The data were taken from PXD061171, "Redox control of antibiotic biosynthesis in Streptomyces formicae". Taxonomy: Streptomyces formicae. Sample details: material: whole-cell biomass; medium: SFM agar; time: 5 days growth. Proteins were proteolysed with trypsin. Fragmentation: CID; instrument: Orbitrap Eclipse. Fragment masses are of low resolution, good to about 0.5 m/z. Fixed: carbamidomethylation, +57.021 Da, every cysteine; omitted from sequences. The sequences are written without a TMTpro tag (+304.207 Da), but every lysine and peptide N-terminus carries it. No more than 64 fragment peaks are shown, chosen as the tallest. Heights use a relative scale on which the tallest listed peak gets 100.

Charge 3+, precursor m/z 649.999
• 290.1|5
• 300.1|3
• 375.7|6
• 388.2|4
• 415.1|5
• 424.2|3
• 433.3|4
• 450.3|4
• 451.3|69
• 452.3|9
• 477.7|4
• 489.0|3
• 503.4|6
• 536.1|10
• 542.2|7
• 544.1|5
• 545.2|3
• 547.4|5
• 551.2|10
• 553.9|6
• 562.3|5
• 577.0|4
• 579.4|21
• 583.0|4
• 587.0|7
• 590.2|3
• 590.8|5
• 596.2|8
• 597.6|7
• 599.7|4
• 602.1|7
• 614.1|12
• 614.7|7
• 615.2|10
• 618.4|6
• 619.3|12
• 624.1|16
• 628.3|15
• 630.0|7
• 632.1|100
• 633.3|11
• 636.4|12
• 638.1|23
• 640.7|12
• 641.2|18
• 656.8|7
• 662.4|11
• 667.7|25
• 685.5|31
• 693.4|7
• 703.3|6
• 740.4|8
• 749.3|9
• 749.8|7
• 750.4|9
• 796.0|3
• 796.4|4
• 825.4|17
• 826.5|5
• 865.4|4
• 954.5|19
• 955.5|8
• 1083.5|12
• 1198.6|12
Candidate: ELDYEEDGGGQK
Probability: 99%
Molecular formula: C71[13C]14H132N16[15N]4O31; Calculated monoisotopic mass: 1946.9718 Da; Backbone bonds with an ion: 10 of 11; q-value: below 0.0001; Protein match: UPF0182 protein KY5_5326 (KY5_5326, A0A291QFT9); Protein positions: 504-515; Organism: Streptomyces formicae; Observed mass: 1946.975 Da
Peak assignments:
- 290.1: y2 2+
- 451.3: y1
- 452.3: y1 M+1
- 542.2: b6 2+
- 547.4: b2
- 579.4: y2
- 590.8: b7-H2O 2+
- 618.4: y3-H2O
- 619.3: b8-H2O 2+ or y3-NH3
- 628.3: b8 2+
- 636.4: y3
- 656.8: b9 2+
- 662.4: b3
- 685.5: b10 2+
- 693.4: y4
- 740.4: b11-H2O 2+
- 750.4: y5
- 825.4: b4
- 826.5: b4 M+1
- 865.4: y6
- 954.5: b5
- 955.5: b5 M+1
- 1083.5: b6
- 1198.6: b7